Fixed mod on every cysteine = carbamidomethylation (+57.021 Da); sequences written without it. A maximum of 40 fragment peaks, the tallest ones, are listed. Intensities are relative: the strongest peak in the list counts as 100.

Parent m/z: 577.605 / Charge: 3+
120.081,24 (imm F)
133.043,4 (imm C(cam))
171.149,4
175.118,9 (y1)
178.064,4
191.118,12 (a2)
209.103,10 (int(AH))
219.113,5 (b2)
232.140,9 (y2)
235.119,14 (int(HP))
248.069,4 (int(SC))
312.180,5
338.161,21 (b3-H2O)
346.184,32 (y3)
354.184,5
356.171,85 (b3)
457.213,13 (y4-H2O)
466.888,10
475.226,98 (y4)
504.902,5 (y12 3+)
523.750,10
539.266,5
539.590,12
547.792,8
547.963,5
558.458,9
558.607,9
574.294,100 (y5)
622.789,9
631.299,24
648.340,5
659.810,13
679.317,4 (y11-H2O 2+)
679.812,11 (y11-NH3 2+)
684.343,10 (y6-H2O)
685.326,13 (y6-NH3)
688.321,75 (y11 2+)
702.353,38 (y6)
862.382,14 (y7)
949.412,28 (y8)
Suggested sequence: FAHPSK(gg)SCQVENGR
P(correct): 0.99
Close rivals: n/a
Molecular formula: C71H111N25O24S | Theoretical neutral mass: 1729.7955 Da | Intensity explained: 82% | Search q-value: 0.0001 | From protein: Muscleblind-like protein 1 (Mbnl1, Q9JKP5) | Protein's organism: Mus musculus | Residues the ladder does not order: F1-A2, P4-K6

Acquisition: In terms of species, the sample is from Mus musculus. Recorded for this sample: material: macrophages; treatment: lipopolysaccharide; extract: K-ε-GG ubiquitin remnant peptide enrichment. Proteins were subjected to digestion with trypsin. Acquired on Q Exactive with HCD.